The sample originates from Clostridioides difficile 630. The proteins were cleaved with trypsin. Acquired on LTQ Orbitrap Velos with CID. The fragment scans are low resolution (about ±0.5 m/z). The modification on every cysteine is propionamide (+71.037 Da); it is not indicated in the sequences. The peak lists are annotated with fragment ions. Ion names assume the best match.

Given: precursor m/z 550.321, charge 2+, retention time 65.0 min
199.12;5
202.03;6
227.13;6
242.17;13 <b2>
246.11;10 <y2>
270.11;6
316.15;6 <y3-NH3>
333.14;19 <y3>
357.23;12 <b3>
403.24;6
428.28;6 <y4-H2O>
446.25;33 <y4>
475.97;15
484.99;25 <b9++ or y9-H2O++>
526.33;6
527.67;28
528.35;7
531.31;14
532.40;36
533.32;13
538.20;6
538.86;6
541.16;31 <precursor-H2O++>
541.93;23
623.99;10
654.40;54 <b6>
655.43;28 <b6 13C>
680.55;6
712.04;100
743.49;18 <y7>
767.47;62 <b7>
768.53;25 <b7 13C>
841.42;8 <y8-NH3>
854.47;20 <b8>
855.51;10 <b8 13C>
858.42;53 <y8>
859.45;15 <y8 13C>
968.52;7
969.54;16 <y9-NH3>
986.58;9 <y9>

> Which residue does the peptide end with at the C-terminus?
Leucine or isoleucine, symbol L/I.

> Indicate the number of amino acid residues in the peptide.
Length: 10 residues.

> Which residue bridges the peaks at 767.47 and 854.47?
The gap is 87.00, which matches serine (S), residue mass 87.03.

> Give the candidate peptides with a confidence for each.
IKDPSILSNL
Estimated confidence: 99%

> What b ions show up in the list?
b2, b3, b6, b7 and b8.